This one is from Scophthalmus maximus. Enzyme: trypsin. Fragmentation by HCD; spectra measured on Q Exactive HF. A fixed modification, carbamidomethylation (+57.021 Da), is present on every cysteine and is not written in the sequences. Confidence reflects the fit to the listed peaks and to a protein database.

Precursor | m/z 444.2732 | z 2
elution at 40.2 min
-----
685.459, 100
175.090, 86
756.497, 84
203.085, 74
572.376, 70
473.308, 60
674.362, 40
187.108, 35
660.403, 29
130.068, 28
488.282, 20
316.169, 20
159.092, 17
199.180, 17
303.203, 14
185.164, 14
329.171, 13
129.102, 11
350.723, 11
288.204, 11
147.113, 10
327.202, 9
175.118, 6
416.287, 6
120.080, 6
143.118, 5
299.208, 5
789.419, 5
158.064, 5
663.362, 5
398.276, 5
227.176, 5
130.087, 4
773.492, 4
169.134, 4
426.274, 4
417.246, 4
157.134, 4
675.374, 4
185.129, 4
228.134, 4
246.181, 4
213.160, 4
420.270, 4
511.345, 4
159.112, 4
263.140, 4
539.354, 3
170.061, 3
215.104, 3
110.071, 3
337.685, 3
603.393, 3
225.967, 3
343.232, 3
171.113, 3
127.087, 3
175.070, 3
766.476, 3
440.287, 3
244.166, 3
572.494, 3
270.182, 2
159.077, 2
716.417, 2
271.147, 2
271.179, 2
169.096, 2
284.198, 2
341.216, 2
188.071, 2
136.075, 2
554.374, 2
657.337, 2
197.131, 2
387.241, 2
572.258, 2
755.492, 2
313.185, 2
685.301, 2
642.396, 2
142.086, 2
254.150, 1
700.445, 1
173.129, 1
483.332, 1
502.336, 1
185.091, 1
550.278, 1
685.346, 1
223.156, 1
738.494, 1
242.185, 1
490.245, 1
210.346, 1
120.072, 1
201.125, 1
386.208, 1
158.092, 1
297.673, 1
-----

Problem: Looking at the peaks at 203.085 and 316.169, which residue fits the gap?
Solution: The step is 113.084; leucine or isoleucine (L/I) has residue mass 113.084 and matches it.

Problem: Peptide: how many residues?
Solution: The peptide has 9 residues.

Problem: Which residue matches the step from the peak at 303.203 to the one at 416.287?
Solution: Gap: 113.084 | Match: leucine or isoleucine (L/I) | Residue mass: 113.084

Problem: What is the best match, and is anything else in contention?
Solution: MALVGLGVK (99%)

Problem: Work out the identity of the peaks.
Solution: 129.102 y(1)-H2O; 130.087 y(1)-NH3; 143.118 internal GL-CO; 147.113 y(1); 157.134 internal AL-CO; 171.113 internal GL; 175.090 a(2); 185.129 internal AL; 185.164 internal LV-CO; 203.085 b(2); 213.160 internal LV; 228.134 internal GLG; 246.181 y(2); 270.182 internal LVG; 284.198 internal ALV; 303.203 y(3); 316.169 b(3); 327.202 internal VGLG; 341.216 internal ALVG; 343.232 y(7)++; 398.276 y(4)-H2O; 416.287 y(4); 473.308 y(5); 572.376 y(6); 685.459 y(7); 756.497 y(8)

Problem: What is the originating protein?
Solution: BTB domain-containing protein (F2P81_014969, A0A6A4SJG5), residues 792 to 800 (other genes whose proteins hold it: 1).